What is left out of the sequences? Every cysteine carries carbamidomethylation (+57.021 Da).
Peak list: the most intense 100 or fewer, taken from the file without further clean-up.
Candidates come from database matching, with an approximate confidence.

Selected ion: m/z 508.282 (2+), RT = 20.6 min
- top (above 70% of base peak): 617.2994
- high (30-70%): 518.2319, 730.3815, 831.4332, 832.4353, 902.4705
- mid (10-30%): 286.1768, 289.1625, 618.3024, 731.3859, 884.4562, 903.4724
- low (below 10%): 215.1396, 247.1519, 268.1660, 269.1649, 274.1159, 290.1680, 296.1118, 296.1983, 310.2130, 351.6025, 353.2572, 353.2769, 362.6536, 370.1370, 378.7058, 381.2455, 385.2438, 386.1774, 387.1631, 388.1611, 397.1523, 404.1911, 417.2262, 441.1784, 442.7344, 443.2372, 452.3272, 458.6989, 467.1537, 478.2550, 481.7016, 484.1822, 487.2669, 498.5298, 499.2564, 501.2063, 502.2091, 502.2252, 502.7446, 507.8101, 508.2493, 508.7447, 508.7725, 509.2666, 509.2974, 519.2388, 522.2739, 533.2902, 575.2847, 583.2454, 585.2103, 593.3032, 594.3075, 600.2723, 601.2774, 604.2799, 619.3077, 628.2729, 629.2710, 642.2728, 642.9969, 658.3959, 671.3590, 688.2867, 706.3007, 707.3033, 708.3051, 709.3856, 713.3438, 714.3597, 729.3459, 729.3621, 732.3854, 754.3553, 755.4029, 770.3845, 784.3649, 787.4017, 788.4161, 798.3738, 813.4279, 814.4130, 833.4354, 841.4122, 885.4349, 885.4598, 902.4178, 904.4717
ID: IATIVNDNR
Match probability: 99%
Mods: none | Molecular formula: C42H74N14O15 | Intensity explained: 79% | Bonds covered: 7 of 8 | Precursor neutral mass: 1014.549 Da
Fragment matches:
- 617.30: y5
- 831.43: y7
- 518.23: y4
- 730.38: y6
- 902.47: y8
- 832.44: y7+i
- 903.47: y8+i
- 618.30: y5+i
- 289.16: y2
- 884.46: y8-H2O
- 731.39: y6+i
- 286.18: b3
- 833.44: y7+2i
- 268.17: b3-H2O
- 732.39: y6+2i
- 519.24: y4+i
- 600.27: y5-NH3
- 501.21: y4-NH3
- 601.28: y5-NH3+i
- 442.73: y8-H2O^2
- 619.31: y5+2i
- 404.19: y3
- 443.24: y8-H2O^2+i
- 290.17: y2+i
- 814.41: y7-NH3
- 813.43: y7-H2O
- 904.47: y8+2i
- 885.46: y8-H2O+i
- 215.14: TI internal
- 387.16: y3-NH3
- 385.24: ATIV internal
- 709.39: b7-H2O
- 386.18: y3-H2O
- 502.21: y4-NH3+i

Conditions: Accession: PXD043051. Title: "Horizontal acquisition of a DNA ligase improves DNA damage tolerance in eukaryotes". The specimen is from Adineta vaga. Experimental condition: material: whole animal soluble protein extract. Digestion: trypsin. Mass spectrometer used: timsTOF Pro.